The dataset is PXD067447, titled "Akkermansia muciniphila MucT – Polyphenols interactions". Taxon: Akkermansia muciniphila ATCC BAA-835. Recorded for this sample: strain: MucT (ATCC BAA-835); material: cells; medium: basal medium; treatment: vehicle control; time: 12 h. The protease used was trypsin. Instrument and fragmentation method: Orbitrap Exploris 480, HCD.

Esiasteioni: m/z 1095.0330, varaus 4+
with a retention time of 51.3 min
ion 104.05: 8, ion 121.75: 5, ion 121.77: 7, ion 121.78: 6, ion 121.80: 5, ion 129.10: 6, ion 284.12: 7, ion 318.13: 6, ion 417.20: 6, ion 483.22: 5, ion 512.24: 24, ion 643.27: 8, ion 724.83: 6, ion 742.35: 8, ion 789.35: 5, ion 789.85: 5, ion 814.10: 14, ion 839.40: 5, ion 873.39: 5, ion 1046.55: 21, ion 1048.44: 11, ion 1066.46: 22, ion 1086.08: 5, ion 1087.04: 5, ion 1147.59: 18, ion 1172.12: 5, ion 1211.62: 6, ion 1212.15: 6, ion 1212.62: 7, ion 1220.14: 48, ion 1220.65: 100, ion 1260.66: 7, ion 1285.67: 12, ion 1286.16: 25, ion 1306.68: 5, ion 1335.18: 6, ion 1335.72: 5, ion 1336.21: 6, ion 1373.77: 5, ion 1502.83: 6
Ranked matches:
* TTDVTGCC[Propionamide]TLPEGVEMVMPGDNVNLEVQLITPIAMEKAMR [long shot, 35%]
Neutral mass: 4376.103 Da
Assigned peaks:
104.05  imm(M)
284.12  int PEG
318.13  b3
417.20  b4
483.22  int PGDNV
512.24  int PEGVE
643.27  int PEGVEM
1046.55  y9
1048.44  b10-18
1066.46  b10
1147.59  y10
1211.62  y22-17^2
1220.14  y22^2
1220.65  y22^2 13C
1285.67  y23^2
1286.16  y23^2 13C
1373.77  y12